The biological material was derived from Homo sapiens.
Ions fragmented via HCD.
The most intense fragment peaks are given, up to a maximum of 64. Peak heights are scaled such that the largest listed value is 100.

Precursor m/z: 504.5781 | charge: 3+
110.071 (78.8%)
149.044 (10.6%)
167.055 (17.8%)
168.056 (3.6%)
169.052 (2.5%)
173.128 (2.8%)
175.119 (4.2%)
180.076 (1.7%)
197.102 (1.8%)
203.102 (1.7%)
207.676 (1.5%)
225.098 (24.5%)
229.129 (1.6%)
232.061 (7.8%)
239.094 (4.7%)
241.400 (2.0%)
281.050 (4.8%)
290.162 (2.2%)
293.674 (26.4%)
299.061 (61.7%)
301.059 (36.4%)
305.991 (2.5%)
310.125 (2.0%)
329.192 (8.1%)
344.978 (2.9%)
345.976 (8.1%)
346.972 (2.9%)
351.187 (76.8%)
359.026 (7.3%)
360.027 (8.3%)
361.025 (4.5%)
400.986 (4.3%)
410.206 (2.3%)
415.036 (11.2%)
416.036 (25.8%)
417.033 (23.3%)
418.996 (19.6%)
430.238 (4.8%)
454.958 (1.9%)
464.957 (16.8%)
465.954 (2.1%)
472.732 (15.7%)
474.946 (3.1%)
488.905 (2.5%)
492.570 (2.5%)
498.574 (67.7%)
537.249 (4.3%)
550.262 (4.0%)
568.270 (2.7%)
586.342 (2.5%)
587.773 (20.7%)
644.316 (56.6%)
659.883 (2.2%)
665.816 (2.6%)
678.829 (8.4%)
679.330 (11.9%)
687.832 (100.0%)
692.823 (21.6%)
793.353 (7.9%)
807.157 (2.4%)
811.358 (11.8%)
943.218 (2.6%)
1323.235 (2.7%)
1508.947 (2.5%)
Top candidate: HSLTEQDDRTPGR - high
Theoretical neutral mass: 1510.7124 Da
Explained intensity: 60%
Cleavages seen: 10 of 12
Protein: Formin-1 (FMN1, Q68DA7)
Protein positions: 684-696
Organism: Homo sapiens
Precursor neutral mass: 1510.712 Da
Order not fixed by the main ion series: Q6-D7, P11-G12
Explained peaks:
mz,ion
687.832,y12(2+)
110.071,immonium H
351.187,y6(2+)
498.574,precursor-H2O(3+)
644.316,y11(2+)
293.674,y5(2+)
225.098,b2
587.773,y10(2+)
472.732,y8(2+)
679.330,y12-H2O(2+)+i
811.358,b7
678.829,y12-H2O(2+)
329.192,y3
793.353,b7-H2O
430.238,y4
537.249,y9(2+)
175.119,y1
550.262,b5-H2O
568.270,b5
586.342,y5
197.102,a2